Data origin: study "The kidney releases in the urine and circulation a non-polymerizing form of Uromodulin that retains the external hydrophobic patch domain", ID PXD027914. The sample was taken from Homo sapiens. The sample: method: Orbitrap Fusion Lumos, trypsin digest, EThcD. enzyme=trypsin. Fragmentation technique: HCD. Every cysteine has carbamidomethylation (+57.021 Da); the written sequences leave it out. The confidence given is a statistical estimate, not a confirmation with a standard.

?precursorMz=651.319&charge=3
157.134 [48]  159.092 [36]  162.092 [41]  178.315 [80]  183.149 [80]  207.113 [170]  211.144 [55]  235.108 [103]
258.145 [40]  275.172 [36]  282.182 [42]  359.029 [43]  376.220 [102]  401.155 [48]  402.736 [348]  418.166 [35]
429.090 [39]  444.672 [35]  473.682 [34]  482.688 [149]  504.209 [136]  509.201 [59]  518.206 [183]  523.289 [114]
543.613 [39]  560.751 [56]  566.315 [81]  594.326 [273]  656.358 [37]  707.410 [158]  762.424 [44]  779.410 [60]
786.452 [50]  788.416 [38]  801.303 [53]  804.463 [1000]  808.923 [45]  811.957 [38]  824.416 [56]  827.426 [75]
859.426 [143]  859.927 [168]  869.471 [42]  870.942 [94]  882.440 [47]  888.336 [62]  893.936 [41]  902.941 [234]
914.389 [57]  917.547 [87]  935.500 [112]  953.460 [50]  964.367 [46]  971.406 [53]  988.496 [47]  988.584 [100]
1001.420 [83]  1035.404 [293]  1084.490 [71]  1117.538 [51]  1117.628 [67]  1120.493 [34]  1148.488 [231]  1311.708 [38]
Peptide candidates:
- FSCM(+15.99)VGHEALPLAFTQK, firm
Mods: oxidation on M4 | Share of listed intensity explained: 77% | Cleavages seen: 13 of 16 | Precursor neutral mass: 1950.935 Da | Order not fixed by the main ion series: M4-V5, G6-H7, Q16-K17
Matched peaks:
275.172,y2
376.220,y3
523.289,y4
594.326,y5
707.410,y6
804.463,y7
402.736,y7^2+
917.547,y8
988.584,y9
1117.628,y10
1311.708,y12
656.358,y12^2+
779.410,y14^2+
859.426,y15^2+
902.941,y16^2+
235.108,b2
418.166,b7^2+
964.367,b8
482.688,b8^2+
1035.404,b9
518.206,b9^2+
1148.488,b10
258.145,y2-17
786.452,y7-18
827.426,y15-64^2+
870.942,y16-64^2+
893.936,y16-18^2+
473.682,b8-18^2+
971.406,b9-64
509.201,b9-18^2+
1084.490,b10-64
207.113,a2
1120.493,a10
183.149,internal LP-28
211.144,internal LP
282.182,internal ALP
859.927,y15^2+ M+1